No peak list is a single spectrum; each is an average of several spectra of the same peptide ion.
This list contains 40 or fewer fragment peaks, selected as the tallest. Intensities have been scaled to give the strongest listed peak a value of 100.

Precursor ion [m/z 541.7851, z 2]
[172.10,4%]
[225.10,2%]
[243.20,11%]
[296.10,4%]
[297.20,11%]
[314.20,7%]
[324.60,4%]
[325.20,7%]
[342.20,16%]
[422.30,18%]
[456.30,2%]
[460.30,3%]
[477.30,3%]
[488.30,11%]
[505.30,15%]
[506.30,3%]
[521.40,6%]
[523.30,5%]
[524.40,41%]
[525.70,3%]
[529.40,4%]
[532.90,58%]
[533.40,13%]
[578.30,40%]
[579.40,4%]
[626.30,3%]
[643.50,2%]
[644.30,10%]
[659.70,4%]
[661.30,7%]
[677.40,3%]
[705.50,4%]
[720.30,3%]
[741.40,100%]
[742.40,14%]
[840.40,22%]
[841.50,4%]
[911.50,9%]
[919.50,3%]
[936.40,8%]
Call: GNAVYGVFQK
ID confidence: secure, 99%
Mods: none
Theoretical neutral mass: 1081.5556 Da
Intensity explained: 79%
Taxon: Schizosaccharomyces pombe
Residues whose order the peaks leave open: G1-N2, F8-Q9
Ions assigned: y3 (422.30); y4 (521.40); y5 (578.30); y6 (741.40); y7 (840.40); y8 (911.50); y8^2+ (456.30); b2 (172.10); b3 (243.20); b4 (342.20); b5 (505.30); b7 (661.30); b9 (936.40); b3-18 (225.10); b4-17 (325.20); b5-17 (488.30); b7-18 (643.50); b7-17 (644.30); b9-17 (919.50); a4 (314.20); a5 (477.30); prec-18^2+ (532.90); b5 isotope (506.30); y5 isotope (579.40); y6 isotope (742.40); y7 isotope (841.50)

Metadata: The biological material was derived from Schizosaccharomyces pombe. How were the ions fragmented? By CID. The fragment scans are low resolution (about ±0.5 m/z).